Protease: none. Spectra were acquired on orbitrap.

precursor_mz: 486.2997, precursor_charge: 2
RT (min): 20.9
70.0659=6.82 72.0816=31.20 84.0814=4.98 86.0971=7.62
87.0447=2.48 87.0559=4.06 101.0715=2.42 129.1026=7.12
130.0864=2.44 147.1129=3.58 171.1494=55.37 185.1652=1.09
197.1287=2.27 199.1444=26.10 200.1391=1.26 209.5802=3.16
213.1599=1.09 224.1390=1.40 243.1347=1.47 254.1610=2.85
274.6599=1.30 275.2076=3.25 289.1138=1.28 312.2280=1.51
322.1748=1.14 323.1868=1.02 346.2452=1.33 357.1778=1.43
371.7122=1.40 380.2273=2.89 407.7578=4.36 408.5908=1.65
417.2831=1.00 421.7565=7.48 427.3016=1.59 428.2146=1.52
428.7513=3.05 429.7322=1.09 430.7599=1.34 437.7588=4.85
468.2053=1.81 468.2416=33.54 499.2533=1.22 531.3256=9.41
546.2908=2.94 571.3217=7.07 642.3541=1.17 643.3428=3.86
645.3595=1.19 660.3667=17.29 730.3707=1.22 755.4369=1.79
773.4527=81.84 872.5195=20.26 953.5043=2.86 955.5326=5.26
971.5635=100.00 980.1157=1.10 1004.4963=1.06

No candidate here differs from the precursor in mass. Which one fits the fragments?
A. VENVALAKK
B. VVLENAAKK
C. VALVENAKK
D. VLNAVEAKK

Pick B, VVLENAAKK. b and y ions with a match: 4 for A, 10 for B, 4 for C and 6 for D.

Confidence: 0.99
Fragment annotation: [(773.4527, "y7"), (171.1494, "a2"), (72.0816, "immonium V"), (199.1444, "b2"), (872.5195, "y8"), (660.3667, "y6"), (531.3256, "y5"), (86.0971, "immonium L/I"), (129.1026, "y1-H2O"), (84.0814, "immonium K-NH3"), (87.0559, "immonium N"), (643.3428, "y6-NH3"), (147.1129, "y1"), (275.2076, "y2"), (130.0864, "y1-NH3"), (755.4369, "y7-H2O"), (428.2146, "internal LENA"), (312.2280, "b3"), (243.1347, "internal LE"), (357.1778, "internal LEN"), (346.2452, "y3"), (200.1391, "internal AK"), (642.3541, "y6-H2O"), (322.1748, "y6-NH3++"), (185.1652, "internal VL-CO"), (213.1599, "internal VL"), (417.2831, "y4")]